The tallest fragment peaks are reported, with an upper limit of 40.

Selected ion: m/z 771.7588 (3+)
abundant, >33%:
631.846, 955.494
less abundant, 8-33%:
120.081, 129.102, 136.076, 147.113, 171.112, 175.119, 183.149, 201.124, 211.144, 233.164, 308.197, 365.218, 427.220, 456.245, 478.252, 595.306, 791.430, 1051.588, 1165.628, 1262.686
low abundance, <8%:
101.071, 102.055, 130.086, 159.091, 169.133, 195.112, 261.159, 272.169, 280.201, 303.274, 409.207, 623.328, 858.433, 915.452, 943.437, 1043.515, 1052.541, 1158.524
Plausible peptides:
- FIPLSEPAPVPPIPNEQQLAR 90%
PTMs: none | Mass error: +0.7 ppm | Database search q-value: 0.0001 | Source protein: COP9 signalosome complex subunit 8 (COPS8, Q99627) | Observed mass: 2312.255 Da
Matched peaks:
101.071 Imm-Q
102.055 Imm-E
120.081 Imm-F
175.119 y1
183.149 internal IP-CO
195.112 internal PP
201.124 internal LS
211.144 internal IP
233.164 a2
261.159 b2
308.197 internal PPI
365.218 internal PAPV
427.220 internal PLSE
478.252 y8(2+)
595.306 internal PLSEPA
623.328 y11-NH3(2+)
631.846 y11(2+)
858.433 y7
955.494 y8
1051.588 b10
1165.628 y10
1262.686 y11

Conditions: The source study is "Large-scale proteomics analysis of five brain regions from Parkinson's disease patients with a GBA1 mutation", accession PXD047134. The sample under study is from Homo sapiens. The sample: material: brain tissue; clinical group: idiopathic Parkinson's disease. Proteins were proteolysed with trypsin. Spectra were recorded on Q Exactive HF using HCD fragmentation.